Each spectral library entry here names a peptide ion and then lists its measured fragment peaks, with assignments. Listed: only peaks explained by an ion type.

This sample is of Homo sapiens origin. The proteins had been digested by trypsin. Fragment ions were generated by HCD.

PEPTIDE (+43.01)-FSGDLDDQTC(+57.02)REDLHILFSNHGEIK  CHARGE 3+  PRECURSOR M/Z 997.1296
<peaks>
120.08=802 (Imm-F)
129.10=374 (y1-H2O)
147.11=320 (y1)
163.09=764 (a1)
191.08=332 (b1)
251.15=264 (internal-LH)
260.20=245 (y2)
446.26=335 (y4)
514.26=215 (y9-NH3^2)
583.32=187 (y5)
784.39=271 (y7)
908.36=220 (b15-NH3^2)
916.87=246 (b15^2)
931.46=650 (y8)
1044.55=999 (y9)
1099.04=200 (y18^2)
1157.63=453 (y10)
1400.15=404 (y24^2)
1565.56=269 (b13-NH3)
1582.60=446 (b13)
1695.70=304 (b14)
</peaks>
Estimated confidence: very strong